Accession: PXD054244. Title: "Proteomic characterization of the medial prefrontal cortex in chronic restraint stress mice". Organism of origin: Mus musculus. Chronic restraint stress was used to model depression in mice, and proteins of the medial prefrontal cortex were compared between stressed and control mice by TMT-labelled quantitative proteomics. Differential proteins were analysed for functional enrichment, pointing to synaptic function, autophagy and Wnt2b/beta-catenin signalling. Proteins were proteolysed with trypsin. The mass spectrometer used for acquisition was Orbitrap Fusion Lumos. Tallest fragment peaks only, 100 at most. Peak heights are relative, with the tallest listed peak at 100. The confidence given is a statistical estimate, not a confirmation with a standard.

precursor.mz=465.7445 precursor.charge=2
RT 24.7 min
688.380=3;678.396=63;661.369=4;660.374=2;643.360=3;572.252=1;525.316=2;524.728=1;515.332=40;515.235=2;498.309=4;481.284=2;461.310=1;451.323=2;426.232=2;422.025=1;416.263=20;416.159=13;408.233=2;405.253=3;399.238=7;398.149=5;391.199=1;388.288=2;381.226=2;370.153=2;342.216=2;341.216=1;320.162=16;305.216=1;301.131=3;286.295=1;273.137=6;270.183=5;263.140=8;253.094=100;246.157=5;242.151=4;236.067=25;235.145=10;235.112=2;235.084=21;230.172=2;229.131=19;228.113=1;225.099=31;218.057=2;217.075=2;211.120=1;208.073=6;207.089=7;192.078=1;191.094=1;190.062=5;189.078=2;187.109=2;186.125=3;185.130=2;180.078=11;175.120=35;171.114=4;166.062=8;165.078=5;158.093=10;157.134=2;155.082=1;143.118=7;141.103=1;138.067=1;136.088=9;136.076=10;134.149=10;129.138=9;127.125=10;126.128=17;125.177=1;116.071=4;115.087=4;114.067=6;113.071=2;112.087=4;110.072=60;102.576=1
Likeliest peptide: DHYVGIAR
Probability correct: 99%
Close rivals: -
Chemical formula: C41H63N13O12
Bonds covered: 7 of 7
Species: Mus musculus
Termini: one end was not made by the enzyme
Residues the ladder does not order: none
Annotation:
110.072	imm(H)
112.087	imm(R-NH3)
136.076	imm(Y)
143.118	int(GI-CO)
157.134	int(IA-CO)
158.093	y1-NH3
171.114	int(GI)
175.120	y1
185.130	int(IA)
225.099	a2
229.131	y2-NH3
235.084	b2-H2O
235.145	int(YV-CO)
242.151	int(GIA)
246.157	y2
253.094	b2
263.140	int(YV)
270.183	int(VGI)
273.137	int(HY-CO)
301.131	int(HY)
320.162	int(YVG)
342.216	y3-NH3
398.149	b3-H2O
399.238	y4-NH3
408.233	y7^2
416.159	b3
416.263	y4
498.309	y5-NH3
515.332	y5
572.252	b5
661.369	y6-NH3
678.396	y6